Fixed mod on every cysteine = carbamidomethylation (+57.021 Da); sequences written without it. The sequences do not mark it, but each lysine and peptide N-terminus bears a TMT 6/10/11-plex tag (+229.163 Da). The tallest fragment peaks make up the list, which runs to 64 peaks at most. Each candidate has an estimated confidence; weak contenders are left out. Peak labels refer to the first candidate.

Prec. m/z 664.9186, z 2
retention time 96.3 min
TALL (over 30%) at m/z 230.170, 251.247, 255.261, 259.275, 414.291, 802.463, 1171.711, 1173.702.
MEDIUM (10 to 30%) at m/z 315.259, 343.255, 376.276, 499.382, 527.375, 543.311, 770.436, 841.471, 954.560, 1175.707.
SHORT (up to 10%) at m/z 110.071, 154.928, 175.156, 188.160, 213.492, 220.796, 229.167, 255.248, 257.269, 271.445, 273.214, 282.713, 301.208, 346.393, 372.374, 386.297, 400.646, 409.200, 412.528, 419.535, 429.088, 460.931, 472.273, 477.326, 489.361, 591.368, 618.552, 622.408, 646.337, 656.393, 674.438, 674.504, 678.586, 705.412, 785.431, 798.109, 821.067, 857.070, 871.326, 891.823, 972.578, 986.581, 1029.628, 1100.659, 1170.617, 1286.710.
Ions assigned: whole tag at 230.17 | a1 at 315.26 | b1 at 343.26 | y1 at 376.28 | a2 at 386.30 | b2 at 414.29 | y2 at 477.33 | a3 at 499.38 | b3 at 527.38 | y3 at 591.37 | y4 at 705.41 | y5-NH3 at 785.43 | y5 at 802.46 | y7 at 986.58
Interpretation: IAIPNNTK 0.99
Modifications: only the fixed ones; Calculated mass: 1327.8229 Da; Explained intensity: 32%; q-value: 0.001; Protein match: WD repeat-containing protein 35 (MGAL_10B057887, A0A8B6BT49); Position in protein: 9-16; Taxon: Mytilus galloprovincialis; Precursor neutral mass: 1327.823 Da; Residues whose order the peaks leave open: none
Apparently also in the isolation window: AGGGALNALK, 2+, precursor 665.42. Ions: b4 at 472.27 | y2 at 489.36 | b5 at 543.31 | b6 at 656.39 | y4 at 674.44 | b7 at 770.44 | b8 at 841.47 | b9 at 954.56 | y9 at 1029.63

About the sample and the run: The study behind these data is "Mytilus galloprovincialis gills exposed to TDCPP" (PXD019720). The sample was sourced from Mytilus galloprovincialis. Experimental condition: run type: fraction series; material: gills; mixed conditions: control, solvent control (acetone) and TDCPP 10 µg/L at 7 and 28 days; extract: high pH reversed-phase peptide fraction; fraction: fraction 7. Proteins were digested with trypsin. Instrument | LTQ Orbitrap Elite.